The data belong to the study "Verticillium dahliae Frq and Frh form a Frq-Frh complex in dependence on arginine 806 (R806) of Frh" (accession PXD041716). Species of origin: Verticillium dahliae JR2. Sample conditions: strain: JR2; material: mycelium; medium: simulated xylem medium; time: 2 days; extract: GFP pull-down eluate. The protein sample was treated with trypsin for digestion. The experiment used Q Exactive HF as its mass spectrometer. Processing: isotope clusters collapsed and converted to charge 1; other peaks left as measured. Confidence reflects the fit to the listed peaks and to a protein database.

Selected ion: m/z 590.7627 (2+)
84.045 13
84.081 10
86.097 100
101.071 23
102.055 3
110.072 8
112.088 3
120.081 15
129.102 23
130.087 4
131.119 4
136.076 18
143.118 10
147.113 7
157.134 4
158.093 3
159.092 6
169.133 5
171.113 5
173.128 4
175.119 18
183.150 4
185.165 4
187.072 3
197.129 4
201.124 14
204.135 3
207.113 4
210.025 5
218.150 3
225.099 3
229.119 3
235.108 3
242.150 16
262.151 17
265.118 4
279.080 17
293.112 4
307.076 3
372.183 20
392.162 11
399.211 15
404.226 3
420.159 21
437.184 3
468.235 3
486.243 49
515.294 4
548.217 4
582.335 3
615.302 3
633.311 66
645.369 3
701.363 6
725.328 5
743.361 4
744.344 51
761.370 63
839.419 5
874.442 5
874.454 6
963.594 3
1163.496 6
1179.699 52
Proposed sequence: C[Pyro-carbamidomethyl]YIQFSHSR
How sure: likely
Measured neutral mass: 1179.511 Da
Fragment annotation: [(84.045, "immonium Q-NH3"), (86.097, "immonium L/I"), (101.071, "immonium Q"), (110.072, "immonium H"), (112.088, "immonium R-NH3"), (120.081, "immonium F"), (136.076, "immonium Y"), (158.093, "y1-NH3"), (175.119, "y1"), (225.099, "SH internal"), (235.108, "y4-NH3²⁺"), (242.150, "IQ internal"), (262.151, "y2"), (279.080, "a2"), (307.076, "b2"), (372.183, "y6-H2O²⁺"), (392.162, "a3"), (399.211, "y3"), (420.159, "b3"), (468.235, "y4-H2O"), (486.243, "y4"), (548.217, "b4"), (615.302, "y5-H2O"), (633.311, "y5"), (743.361, "y6-H2O"), (744.344, "y6-NH3"), (761.370, "y6"), (874.454, "y7")]